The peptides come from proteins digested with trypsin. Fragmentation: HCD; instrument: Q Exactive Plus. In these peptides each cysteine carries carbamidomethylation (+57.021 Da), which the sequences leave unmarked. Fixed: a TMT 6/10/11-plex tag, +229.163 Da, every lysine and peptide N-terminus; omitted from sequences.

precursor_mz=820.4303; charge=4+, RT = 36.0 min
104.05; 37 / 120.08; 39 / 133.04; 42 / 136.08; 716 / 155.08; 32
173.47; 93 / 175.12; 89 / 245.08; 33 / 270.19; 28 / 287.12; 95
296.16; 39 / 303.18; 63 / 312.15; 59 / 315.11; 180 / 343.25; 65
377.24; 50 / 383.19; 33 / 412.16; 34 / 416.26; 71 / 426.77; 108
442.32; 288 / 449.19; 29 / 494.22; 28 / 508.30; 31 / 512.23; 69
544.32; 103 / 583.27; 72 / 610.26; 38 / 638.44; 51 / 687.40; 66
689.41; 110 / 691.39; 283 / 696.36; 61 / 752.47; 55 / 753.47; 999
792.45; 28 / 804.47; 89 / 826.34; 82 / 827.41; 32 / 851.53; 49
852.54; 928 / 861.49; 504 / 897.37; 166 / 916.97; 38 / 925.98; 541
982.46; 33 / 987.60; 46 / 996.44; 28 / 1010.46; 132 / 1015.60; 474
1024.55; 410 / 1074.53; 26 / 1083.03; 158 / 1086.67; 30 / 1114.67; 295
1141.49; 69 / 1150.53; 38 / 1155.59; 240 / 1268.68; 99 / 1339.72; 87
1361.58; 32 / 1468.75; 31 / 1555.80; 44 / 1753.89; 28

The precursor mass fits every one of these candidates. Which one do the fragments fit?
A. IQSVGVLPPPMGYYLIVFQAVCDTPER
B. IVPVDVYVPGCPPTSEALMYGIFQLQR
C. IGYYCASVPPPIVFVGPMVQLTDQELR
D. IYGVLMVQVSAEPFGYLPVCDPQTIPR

Choose B, IVPVDVYVPGCPPTSEALMYGIFQLQR.

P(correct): 0.99
Annotation:
mz,ion
753.47,b5+
852.54,b6+
136.08,imm Y
925.98,y16++
861.49,y7+
1015.60,b7+
1024.55,y8+
1114.67,b8+
442.32,b2+
691.39,y5+
1155.59,y9+
315.11,internal PGC
1083.03,y19++
544.32,y4+
1268.68,y10+
804.47,y6+
175.12,y1+
1339.72,y11+
583.27,internal PPTSEA
416.26,y3+
512.23,internal PPTSE
343.25,b1+
303.18,y2+
312.15,internal PVD
638.44,b4+
987.60,a7+
1555.80,y13+
133.04,imm C(cam)
120.08,imm F
296.16,internal PPT
610.26,internal PGCPPT
916.97,y16-H2O++
104.05,imm M
412.16,internal PGCP
383.19,internal PPTS
155.08,internal PG
1468.75,y12+
1086.67,a8+
1753.89,y15+